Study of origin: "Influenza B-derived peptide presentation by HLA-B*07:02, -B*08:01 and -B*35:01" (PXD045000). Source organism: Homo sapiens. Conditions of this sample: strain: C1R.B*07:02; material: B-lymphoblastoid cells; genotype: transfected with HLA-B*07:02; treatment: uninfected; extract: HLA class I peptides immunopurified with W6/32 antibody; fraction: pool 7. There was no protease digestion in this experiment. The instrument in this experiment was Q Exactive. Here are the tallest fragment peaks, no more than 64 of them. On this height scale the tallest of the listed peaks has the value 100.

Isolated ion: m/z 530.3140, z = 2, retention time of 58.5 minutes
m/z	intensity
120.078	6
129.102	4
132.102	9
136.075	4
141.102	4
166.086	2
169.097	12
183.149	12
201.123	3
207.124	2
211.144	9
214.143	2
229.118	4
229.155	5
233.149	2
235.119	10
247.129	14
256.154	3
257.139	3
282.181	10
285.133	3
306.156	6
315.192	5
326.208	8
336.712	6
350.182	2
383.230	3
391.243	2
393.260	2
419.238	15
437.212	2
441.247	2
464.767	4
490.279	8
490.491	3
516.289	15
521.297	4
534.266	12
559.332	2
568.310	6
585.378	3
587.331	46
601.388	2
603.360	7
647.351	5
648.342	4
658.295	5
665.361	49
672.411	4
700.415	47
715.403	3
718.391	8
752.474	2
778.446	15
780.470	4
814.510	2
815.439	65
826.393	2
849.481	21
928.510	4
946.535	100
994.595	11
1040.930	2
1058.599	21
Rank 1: LPALPHAIDL 99%
Chemical formula: C50H82N12O13 | Precursor mass error: +1.0 ppm | Cleavages seen: 9 of 9 | Protein match: Gephyrin (GPHN, Q9NQX3) | Protein positions: 159-168 | Order not fixed by the main ion series: none
Explained peaks: y1 = 132.10; internal PA-28 = 141.10; internal PA = 169.10; a2 = 183.15; internal PH-28 = 207.12; b2 = 211.14; y2-18 = 229.12; internal PH = 235.12; y2 = 247.13; b3 = 282.18; internal PHA = 306.16; b6^2+ = 315.19; internal ALPH = 419.24; internal HAID = 437.21; b9^2+ = 464.77; internal PALPH = 516.29; internal PHAID = 534.27; y5 = 568.31; internal PALPHA = 587.33; y6-18 = 647.35; y6 = 665.36; b7 = 700.42; y7 = 778.45; y8 = 849.48; y9 = 946.54